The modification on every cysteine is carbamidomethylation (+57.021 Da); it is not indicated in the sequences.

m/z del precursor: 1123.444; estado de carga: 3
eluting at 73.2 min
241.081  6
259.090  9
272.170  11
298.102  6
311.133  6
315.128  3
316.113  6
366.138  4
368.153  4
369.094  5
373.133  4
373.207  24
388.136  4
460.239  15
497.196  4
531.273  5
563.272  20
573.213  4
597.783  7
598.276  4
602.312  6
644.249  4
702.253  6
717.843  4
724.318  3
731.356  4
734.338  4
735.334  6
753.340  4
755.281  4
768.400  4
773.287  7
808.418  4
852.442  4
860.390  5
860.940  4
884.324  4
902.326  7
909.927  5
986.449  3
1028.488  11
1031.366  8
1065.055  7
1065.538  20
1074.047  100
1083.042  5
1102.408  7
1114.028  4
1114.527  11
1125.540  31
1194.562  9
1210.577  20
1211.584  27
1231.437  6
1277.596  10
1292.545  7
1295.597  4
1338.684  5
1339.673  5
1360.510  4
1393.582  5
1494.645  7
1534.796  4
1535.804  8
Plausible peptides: {"EAQGEEEEEAEEGGEEAATTS(+79.97)PPAEEAASPEK": "good"}
Elemental formula: C132H203N34O67P; Theoretical neutral mass: 3367.3260 Da; Explained intensity: 47%; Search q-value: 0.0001; Protein match: Neurofilament heavy polypeptide (Nefh, P16884); Location: 473-504; Taxon: Rattus norvegicus; Order not fixed by the main ion series: E1-E6, G13-A18, P23-A24, P30-K32
What each peak is:
| m/z | ion |
|---|---|
| 1125.540 | y11 |
| 373.207 | y3 |
| 563.272 | y11 2+ |
| 460.239 | y4 |
| 1028.488 | y10 |
| 1194.562 | y12-H3PO4 |
| 259.090 | internal EE |
| 1031.366 | b9 |
| 1292.545 | y12 |
| 773.287 | b7 |
| 902.326 | b8 |
| 597.783 | y12-H3PO4 2+ |
| 1102.408 | b10 |
| 1494.645 | y14 |
| 1231.437 | b11 |
| 298.102 | internal GEE-H2O |
| 602.312 | y6 |
| 241.081 | internal EE-H2O |
| 316.113 | internal GEE |
| 311.133 | b3-H2O |
| 1393.582 | y13 |
| 531.273 | y5 |
| 860.390 | y8 |
| 373.133 | internal EEGG |
| 388.136 | internal EEE |
| 734.338 | y15-H3PO4 2+ |
| 884.324 | b8-H2O |
| 497.196 | b5-H2O |
| 1295.597 | y13-H3PO4 |
| 755.281 | b7-H2O |
| 731.356 | y7 |
| 1360.510 | b12 |
| 368.153 | b4-H2O |
| 644.249 | b6 |
| 315.128 | internal QGE |

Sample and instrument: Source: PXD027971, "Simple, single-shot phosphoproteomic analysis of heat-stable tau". Species listed for the study: Macaca mulatta and Rattus norvegicus. The digestion used trypsin. What were the spectra measured on? Q Exactive.